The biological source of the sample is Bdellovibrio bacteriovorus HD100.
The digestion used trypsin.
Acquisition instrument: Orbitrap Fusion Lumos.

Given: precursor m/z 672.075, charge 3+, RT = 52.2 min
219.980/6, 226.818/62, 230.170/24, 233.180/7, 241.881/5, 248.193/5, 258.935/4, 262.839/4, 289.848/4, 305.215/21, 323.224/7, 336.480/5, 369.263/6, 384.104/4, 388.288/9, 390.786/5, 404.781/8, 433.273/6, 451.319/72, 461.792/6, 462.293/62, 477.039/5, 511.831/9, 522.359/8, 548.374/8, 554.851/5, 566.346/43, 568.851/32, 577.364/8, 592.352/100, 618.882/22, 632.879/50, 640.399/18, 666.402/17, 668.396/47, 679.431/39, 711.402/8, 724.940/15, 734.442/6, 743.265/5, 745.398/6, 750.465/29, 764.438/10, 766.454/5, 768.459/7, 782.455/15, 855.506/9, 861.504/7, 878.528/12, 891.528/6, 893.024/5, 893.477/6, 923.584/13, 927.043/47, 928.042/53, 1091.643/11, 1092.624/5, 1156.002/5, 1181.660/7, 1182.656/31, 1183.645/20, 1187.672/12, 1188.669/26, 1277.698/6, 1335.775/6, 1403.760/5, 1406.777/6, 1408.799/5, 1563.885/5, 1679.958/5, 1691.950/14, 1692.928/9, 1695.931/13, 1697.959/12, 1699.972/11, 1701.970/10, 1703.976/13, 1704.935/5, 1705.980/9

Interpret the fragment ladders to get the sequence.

Precursor (3+) at m/z 672.075: neutral mass 2013.203 Da.

y ions in order from the C-terminus, measured from water plus a proton (19.018):
y1 451.319: +432.301 = K(+304.21)
y2 566.346: +115.027 = D
y3 679.431: +113.085 = L/I
y4 750.465: +71.034 = A
y5 878.528: +128.063 = Q
y7 1091.643: +213.115 = a gap that may be G + R, or N + V (this step gives no order)
y9 1277.698: +186.055 = a gap that may be A + D, or E + G (this step gives no order)
The whole peptide (MH+) lies 736.51 above the last y ion, matching K(+304.21) with the terminal +304.21

From the N-terminus, the b series, with one proton (1.007) as its origin:
b 923.584: +922.577 = a gap that may be K(+304.21) + W, after taking off the terminal +304.21 (this step gives no order)
b 1335.775: +412.191 = an unresolved gap
b 1563.885: +228.110 = a gap that may be D + L/I, or E + V, or M + P (this step gives no order)
From the final b ion to the whole peptide (MH+ minus water): 432.31 = K(+304.21)

Sequence with mass gaps: [TMTpro]-K[TMTpro]<gap 186.055><gap 213.115>QALDK[TMTpro]. L stands for leucine or isoleucine, which have the same mass.

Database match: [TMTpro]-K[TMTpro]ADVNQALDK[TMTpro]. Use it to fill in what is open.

186.055 = AD (calculated 186.064)
213.115 = VN (calculated 213.111)
Total: 2013.204 Da calculated, 2013.203 Da from the precursor.

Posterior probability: 0.99
Annotation:
305.22	intact tag
369.26	b1^2+
404.78	b2^2+
451.32	y1
462.29	b3^2+
511.83	b4^2+
566.35	y2
568.85	b5^2+
632.88	b6^2+
666.40	prec-NH3^3+
668.40	b7^2+
679.43	y3
724.94	b8^2+
750.47	y4
782.46	b9^2+
861.50	y5-NH3
878.53	y5
923.58	b3
1091.64	y7
1188.67	y8-H2O
1277.70	y9
1335.78	b7
1563.89	b9